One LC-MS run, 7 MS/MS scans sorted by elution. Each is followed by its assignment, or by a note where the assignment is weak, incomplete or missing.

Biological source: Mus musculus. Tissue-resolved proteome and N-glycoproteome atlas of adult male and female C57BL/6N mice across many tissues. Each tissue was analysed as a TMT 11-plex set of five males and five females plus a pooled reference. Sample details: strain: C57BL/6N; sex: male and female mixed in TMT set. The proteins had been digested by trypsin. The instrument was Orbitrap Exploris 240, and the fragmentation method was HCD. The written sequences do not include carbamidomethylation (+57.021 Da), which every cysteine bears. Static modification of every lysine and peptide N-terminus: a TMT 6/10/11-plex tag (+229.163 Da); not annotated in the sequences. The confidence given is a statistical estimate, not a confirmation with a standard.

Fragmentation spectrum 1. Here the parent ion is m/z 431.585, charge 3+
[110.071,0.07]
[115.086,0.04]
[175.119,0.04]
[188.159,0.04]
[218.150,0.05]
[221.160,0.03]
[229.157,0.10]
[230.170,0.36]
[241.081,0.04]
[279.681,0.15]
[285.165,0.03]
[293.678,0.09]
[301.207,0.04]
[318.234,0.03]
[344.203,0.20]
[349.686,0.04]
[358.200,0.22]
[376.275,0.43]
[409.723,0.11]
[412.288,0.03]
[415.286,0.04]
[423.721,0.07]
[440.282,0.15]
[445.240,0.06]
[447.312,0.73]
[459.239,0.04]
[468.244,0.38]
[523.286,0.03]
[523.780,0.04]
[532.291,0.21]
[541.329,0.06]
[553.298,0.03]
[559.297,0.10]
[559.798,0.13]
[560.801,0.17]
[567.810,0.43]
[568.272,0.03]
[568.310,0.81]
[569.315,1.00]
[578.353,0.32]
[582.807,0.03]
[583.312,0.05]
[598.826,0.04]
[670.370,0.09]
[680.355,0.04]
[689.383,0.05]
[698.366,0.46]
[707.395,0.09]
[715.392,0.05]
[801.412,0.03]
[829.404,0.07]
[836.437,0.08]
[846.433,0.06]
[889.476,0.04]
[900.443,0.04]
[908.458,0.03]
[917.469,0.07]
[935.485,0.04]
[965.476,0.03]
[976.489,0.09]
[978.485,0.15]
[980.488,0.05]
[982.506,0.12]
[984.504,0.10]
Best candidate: AREEMAK
Reliability: confident, 99%
Formula: C49[13C]8H99N13[15N]2O16S
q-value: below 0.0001
Organism: Mus musculus
Fragment annotation: 229.157 = b2++ | 230.170 = whole tag | 285.165 = b3-NH3++ | 293.678 = b3++ | 301.207 = b1 | 349.686 = b4-NH3++ | 358.200 = b4++ | 376.275 = y1 | 423.721 = b5++ | 440.282 = b2-NH3 | 447.312 = y2 | 459.239 = b6++ | 578.353 = y3 | 689.383 = y4-H2O | 698.366 = b4-NH3 | 707.395 = y4 | 715.392 = b4 | 829.404 = b5-NH3 | 836.437 = y5 | 846.433 = b5 | 889.476 = a6 | 900.443 = b6-NH3 | 917.469 = b6

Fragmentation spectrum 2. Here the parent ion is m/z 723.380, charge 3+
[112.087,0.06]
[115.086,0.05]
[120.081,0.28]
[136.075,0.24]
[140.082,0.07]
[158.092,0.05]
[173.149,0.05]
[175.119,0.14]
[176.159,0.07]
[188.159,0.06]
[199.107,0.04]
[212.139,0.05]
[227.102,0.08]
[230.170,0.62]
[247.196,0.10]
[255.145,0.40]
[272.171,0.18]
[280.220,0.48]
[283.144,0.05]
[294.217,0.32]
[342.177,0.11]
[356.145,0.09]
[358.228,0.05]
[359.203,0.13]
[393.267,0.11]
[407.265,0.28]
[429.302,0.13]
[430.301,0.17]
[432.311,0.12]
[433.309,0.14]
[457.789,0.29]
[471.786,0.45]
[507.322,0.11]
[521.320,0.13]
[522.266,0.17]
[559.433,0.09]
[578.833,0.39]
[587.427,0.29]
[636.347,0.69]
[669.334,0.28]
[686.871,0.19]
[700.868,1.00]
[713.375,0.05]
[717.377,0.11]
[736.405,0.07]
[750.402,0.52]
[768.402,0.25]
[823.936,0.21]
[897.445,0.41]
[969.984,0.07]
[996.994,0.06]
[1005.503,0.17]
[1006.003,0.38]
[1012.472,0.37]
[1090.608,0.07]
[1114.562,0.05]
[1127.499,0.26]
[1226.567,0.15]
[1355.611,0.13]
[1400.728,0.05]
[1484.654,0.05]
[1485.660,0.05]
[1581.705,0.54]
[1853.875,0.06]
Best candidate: KPEEVDDEVFYSPR
Reliability: confident, 99%
Formula: C92[13C]8H152N20[15N]2O31
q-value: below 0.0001
Organism: Mus musculus
Fragment annotation: 112.087 = Imm-R-NH3 | 120.081 = Imm-F | 136.075 = Imm-Y | 158.092 = y1-NH3 | 175.119 = y1 | 199.107 = internal-PE-CO | 227.102 = internal-PE | 230.170 = whole tag | 255.145 = y2-NH3 | 272.171 = y2 | 294.217 = b1++ | 342.177 = y3-NH3 | 356.145 = internal-PEE | 359.203 = y3 | 407.265 = b3++ | 471.786 = b4++ | 521.320 = b5++ | 522.266 = y4 | 559.433 = a1 | 578.833 = b6++ | 587.427 = b1 | 636.347 = b7++ | 669.334 = y5 | 700.868 = b8++ | 717.377 = precursor-H2O+++ | 750.402 = b9++ | 768.402 = y6 | 823.936 = b10++ | 897.445 = y7 | 1012.472 = y8 | 1127.499 = y9 | 1226.567 = y10 | 1355.611 = y11 | 1400.728 = b8 | 1484.654 = y12 | 1485.660 = y12 isotope | 1581.705 = y13

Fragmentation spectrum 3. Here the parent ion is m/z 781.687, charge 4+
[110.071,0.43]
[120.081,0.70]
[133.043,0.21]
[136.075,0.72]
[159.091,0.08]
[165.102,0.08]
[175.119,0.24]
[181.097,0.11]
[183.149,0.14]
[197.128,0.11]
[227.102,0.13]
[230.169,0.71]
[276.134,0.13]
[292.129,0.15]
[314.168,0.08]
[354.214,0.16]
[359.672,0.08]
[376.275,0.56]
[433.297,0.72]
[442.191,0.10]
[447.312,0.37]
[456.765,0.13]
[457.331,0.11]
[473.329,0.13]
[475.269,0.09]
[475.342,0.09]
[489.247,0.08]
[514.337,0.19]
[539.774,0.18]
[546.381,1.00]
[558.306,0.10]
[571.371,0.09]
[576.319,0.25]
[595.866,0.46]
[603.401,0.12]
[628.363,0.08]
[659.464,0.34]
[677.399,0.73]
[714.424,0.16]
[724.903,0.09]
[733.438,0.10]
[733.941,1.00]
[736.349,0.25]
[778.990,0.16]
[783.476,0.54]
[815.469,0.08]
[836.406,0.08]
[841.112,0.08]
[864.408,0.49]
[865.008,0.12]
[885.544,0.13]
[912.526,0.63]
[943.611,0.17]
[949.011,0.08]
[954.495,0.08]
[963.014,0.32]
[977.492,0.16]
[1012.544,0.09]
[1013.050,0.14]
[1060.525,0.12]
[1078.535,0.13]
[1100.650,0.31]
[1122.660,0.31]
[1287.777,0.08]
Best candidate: ASSTCQLTFENVKVPETNILGK
Reliability: confident, 99%
Formula: C129[13C]12H234N31[15N]3O42S
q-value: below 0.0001
Organism: Mus musculus
Fragment annotation: 120.081 = Imm-F | 133.043 = Imm-C(cam) | 230.169 = whole tag | 376.275 = y1 | 433.297 = y2 | 442.191 = internal-PETN | 475.269 = b3 | 546.381 = y3 | 558.306 = b4-H2O | 576.319 = b4 | 659.464 = y4 | 736.349 = b5 | 778.990 = y10++ | 864.408 = b6 | 885.544 = y12++ | 954.495 = b13-NH3++ | 963.014 = b13++ | 977.492 = b7 | 1012.544 = b14++ | 1013.050 = b14++ isotope | 1060.525 = b8-H2O | 1078.535 = b8 | 1100.650 = y8

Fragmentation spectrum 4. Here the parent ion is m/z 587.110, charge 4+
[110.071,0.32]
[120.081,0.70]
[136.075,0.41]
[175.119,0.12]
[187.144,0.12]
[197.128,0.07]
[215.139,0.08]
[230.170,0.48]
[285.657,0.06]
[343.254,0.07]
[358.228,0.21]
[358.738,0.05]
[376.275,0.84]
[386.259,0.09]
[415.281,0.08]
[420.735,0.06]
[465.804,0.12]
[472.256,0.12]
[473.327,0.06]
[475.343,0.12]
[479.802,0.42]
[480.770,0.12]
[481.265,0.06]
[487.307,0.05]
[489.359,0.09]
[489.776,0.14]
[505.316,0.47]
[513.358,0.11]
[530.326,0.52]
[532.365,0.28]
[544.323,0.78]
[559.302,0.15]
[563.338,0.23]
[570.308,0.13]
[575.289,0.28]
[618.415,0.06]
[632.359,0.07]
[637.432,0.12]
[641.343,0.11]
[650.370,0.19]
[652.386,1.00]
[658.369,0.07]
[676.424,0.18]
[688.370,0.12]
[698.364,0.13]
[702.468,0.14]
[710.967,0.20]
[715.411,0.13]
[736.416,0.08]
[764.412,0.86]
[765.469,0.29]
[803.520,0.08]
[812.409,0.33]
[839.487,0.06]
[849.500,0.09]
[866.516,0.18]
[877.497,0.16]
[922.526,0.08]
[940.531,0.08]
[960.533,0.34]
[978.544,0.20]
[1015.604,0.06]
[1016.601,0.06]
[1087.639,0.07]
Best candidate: QPDAGNIFKITGLGVK
Reliability: confident, 99%
Formula: C99[13C]12H184N23[15N]3O28
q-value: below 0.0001
Organism: Mus musculus
Fragment annotation: 120.081 = Imm-F | 230.170 = whole tag | 358.228 = b1 | 376.275 = y1 | 475.343 = y2 | 532.365 = y3 | 570.308 = b3 | 618.415 = internal-IFK | 637.432 = y8++ | 641.343 = b4 | 698.364 = b5 | 702.468 = y5 | 710.967 = y9++ | 715.411 = b9++ | 803.520 = y6 | 812.409 = b6

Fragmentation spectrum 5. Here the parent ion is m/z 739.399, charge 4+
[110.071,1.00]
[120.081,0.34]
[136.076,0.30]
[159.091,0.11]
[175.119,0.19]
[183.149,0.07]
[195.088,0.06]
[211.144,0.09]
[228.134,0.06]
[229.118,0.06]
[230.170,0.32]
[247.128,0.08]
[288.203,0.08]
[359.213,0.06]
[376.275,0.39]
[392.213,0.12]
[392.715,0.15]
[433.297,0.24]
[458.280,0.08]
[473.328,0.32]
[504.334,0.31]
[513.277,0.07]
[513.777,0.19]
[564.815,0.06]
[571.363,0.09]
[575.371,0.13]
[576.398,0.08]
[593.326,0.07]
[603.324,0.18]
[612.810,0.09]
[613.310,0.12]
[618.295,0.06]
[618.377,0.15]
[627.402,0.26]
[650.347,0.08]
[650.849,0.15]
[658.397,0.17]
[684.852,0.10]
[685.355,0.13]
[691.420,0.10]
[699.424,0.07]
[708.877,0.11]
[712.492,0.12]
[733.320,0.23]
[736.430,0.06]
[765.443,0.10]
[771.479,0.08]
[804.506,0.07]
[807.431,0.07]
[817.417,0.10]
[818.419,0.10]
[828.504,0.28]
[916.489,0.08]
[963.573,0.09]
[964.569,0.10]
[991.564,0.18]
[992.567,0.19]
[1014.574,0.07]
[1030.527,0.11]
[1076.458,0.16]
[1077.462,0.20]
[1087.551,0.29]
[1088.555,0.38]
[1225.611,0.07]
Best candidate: QHLQIQSSQSNLNEAIMDLAAGK
Reliability: possible, 60%
Fragment annotation: 110.071 = Imm-H | 230.170 = whole tag | 376.275 = y1 | 433.297 = y2 | 504.334 = y3 | 575.371 = y4 | 736.430 = b4
Likely also present: EVLSLGYHGNVVDLWER (3+, m/z 739.06): 175.119 = y1 | 458.280 = b2 | 571.363 = b3 | 603.324 = y4 | 658.397 = b4 | 771.479 = b5 | 817.417 = y6 | 828.504 = b6 | 916.489 = y7 | 991.564 = b7 | 1030.527 = y8 | 1087.551 = y9

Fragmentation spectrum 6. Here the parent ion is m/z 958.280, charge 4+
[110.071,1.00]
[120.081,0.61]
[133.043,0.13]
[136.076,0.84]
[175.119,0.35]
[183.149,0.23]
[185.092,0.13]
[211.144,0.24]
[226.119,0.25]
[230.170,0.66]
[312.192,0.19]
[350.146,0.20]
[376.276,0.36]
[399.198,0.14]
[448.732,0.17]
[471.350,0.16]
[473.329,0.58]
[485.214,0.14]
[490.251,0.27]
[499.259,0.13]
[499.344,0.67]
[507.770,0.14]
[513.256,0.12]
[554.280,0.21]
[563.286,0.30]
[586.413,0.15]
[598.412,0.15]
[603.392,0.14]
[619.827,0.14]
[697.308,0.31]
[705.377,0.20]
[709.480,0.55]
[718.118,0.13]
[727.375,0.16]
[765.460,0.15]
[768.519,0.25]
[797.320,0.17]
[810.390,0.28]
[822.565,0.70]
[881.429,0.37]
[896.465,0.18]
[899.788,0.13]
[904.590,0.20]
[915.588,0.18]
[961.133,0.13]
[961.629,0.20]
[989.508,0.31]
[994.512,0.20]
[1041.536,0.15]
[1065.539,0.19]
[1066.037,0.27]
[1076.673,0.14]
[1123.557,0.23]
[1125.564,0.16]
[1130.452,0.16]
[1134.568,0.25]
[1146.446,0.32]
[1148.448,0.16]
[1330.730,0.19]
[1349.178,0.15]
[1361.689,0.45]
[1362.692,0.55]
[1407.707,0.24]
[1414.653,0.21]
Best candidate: LGVPLLPLTPAVYHGATEKPTEQPVEESGWR
Reliability: possible, 60%
Fragment annotation: 110.071 = Imm-H | 136.076 = Imm-Y | 175.119 = y1 | 230.170 = whole tag | 312.192 = internal-PLT | 471.350 = a3 | 499.344 = b3 | 709.480 = b5 | 822.565 = b6 | 899.788 = y22+++ | 1065.539 = y17++ | 1066.037 = y17++ isotope | 1349.178 = y22++ | 1414.653 = y12

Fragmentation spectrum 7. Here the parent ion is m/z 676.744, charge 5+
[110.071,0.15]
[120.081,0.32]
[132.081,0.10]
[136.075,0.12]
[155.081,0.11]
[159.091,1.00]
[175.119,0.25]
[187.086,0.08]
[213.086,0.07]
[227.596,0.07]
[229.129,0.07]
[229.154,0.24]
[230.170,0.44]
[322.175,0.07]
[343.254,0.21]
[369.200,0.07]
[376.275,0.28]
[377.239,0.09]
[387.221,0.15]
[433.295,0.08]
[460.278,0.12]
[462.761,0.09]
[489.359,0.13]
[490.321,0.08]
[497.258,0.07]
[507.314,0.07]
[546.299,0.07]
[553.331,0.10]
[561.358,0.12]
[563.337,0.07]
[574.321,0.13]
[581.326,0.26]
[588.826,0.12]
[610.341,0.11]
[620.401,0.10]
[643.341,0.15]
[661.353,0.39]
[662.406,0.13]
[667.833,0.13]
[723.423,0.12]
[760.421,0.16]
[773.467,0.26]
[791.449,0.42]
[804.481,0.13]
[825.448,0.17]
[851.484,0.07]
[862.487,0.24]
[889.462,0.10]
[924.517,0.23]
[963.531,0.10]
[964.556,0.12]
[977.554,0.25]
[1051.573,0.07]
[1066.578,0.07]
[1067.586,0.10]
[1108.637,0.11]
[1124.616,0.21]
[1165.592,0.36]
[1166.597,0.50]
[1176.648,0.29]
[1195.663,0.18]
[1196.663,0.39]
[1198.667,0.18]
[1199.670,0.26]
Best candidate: MVNSVEGCADDALAGLVASNPDLQLLQGHR
Reliability: probable, 90%
Formula: C139[13C]4H236N41[15N]O48S2
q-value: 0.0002
Organism: Mus musculus
Fragment annotation: 110.071 = Imm-H | 175.119 = y1 | 230.170 = whole tag | 369.200 = y3 | 460.278 = b2 | 497.258 = y4 | 574.321 = b3 | 588.826 = y10++ | 610.341 = y5 | 643.341 = b4-H2O | 661.353 = b4 | 723.423 = y6 | 760.421 = b5 | 851.484 = y7 | 889.462 = b6 | 1176.648 = y10
Likely also present: FGFPFVLAAR (2+, m/z 677.40): 581.326 = b3 | 773.467 = y7 | 825.448 = b5 | 924.517 = b6 | 977.554 = y9 | 1108.637 = b8